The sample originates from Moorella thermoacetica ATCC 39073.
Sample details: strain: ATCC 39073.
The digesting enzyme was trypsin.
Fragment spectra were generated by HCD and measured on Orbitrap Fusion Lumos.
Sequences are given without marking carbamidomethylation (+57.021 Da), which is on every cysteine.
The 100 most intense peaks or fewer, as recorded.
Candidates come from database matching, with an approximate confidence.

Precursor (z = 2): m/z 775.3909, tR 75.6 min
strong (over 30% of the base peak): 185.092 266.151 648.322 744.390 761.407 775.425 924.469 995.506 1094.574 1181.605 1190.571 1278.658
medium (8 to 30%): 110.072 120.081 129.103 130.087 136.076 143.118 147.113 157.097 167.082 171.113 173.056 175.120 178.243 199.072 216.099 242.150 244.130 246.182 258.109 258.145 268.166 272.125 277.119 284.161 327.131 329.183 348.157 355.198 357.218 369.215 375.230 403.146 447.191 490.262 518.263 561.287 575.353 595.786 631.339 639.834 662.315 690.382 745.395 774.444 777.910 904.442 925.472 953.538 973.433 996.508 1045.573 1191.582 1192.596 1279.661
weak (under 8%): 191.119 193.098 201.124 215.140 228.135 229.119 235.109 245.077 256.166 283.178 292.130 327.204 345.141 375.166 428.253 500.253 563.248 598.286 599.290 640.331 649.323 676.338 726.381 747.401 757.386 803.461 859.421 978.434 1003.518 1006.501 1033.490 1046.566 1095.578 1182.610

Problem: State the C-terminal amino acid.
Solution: K, that is, lysine.

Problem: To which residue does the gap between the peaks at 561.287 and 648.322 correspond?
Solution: The two peaks differ by 87.035; this matches serine (S), residue mass 87.032.

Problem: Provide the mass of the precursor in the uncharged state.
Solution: Applying (m/z − 1.00728) × 2 yields 1548.767 Da.

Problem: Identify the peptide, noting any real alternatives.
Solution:
- DGVPSVAYLSADEVK | 99%

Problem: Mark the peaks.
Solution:
129.103: y1-H2O
130.087: y1-NH3
136.076: imm. Y
143.118: int. VA-CO
147.113: y1
157.097: int. GV
167.082: int. PS-H2O
171.113: int. VA
173.056: b2
185.092: int. PS
201.124: int. LS
229.119: int. EV
235.109: int. AY
244.130: a3
245.077: int. DE
246.182: y2
258.145: int. SVA
266.151: int. VPS-H2O
272.125: b3
284.161: int. VPS
355.198: int. PSVA
357.218: y3-H2O
403.146: int. SADE
518.263: int. PSVAY
561.287: y5
639.834: y12²⁺
640.331: y12²⁺+i
648.322: y6
649.323: y6+i
761.407: y7
924.469: y8
925.472: y8+i
995.506: y9
996.508: y9+i
1094.574: y10
1095.578: y10+i
1181.605: y11
1182.610: y11+i
1278.658: y12
1279.661: y12+i

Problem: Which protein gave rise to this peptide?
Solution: 4Fe-4S ferredoxin-type domain-containing protein (Moth_0398, Q2RLF7), residues 42 to 56.

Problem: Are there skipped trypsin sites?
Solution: There are none.

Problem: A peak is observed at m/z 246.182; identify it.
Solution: mz=246.182; ion=y2; description=the last 2 residues (VK), charge 1+

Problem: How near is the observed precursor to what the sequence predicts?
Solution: The m/z should be 775.3909 in theory, so the error is +0.1 ppm.